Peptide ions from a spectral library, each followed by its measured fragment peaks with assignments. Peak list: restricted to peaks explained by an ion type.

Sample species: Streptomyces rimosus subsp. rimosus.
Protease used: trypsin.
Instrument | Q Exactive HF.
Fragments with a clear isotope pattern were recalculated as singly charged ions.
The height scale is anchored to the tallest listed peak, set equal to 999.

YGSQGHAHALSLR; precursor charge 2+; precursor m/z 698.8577
101.072 67 immonium Q
110.072 198 immonium H
112.087 43 immonium R-17
136.076 206 immonium Y
158.093 62 y1-17
167.094 25 GH-28 internal
175.120 456 y1
195.088 56 GH internal
209.104 90 HA internal
216.099 70 SQ internal
221.093 180 b2
266.127 40 GHA internal
288.204 60 y2
308.125 58 b3
358.209 47 y3-17
375.236 244 y3
418.176 33 b4-18
436.189 45 b4
488.320 241 y4
493.210 42 b5
536.298 75 y10-18^2+
545.302 46 y10^2+
559.358 443 y5
602.270 214 a6
608.324 50 y12-18^2+
608.813 39 y12-17^2+
630.266 197 b6
673.308 64 a7
683.292 45 b7-18
696.416 837 y6
701.300 222 b7
767.454 999 y7
810.368 52 a8
838.359 108 b8
904.516 587 y8
909.399 77 b9
961.536 809 y9
1022.483 146 b10
1072.574 176 y10-17
1089.591 68 y10
1091.512 32 b11-18
1158.619 153 y11-18
1176.627 395 y11
1233.649 472 y12
Confidence in the match: firm

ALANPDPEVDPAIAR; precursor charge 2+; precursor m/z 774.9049
141.102 10 PA-28 internal
157.134 167 a2
158.093 35 y1-17
169.098 14 PA internal
175.120 37 y1
185.093 30 PD-28 internal
185.129 244 b2
186.088 74 AN internal
199.108 15 PE-28 internal
212.104 49 NP internal
213.088 89 PD internal
227.103 40 PE internal
246.157 37 y2
256.166 122 b3
299.172 25 LAN internal
327.130 27 NPD internal
342.213 19 y3-17
353.183 11 b4-17
370.210 58 b4
439.182 11 PDPE internal
441.200 45 DPEV internal
510.309 14 y5-17
527.332 598 y5
565.263 21 b6-17
642.360 79 y6
653.278 18 PDPEVD internal
741.427 79 y7
870.470 29 y8
949.514 30 y9-18
967.524 999 y9
1082.548 76 y10
1179.605 358 y11
1293.648 13 y12
1364.677 18 y13
Confidence in the match: firm

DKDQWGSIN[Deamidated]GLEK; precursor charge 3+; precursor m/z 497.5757
129.103 548 y1-18
130.087 219 y1-17
147.113 341 y1
159.092 603 immonium W
171.077 309 b3-18^2+
226.119 170 b2-18
258.145 396 y2-18
276.156 187 y2
286.141 241 IN[Deamidated]G internal
446.262 337 y4
561.289 999 y5
674.375 225 y6
761.406 157 y7
818.430 145 y8
Confidence in the match: firm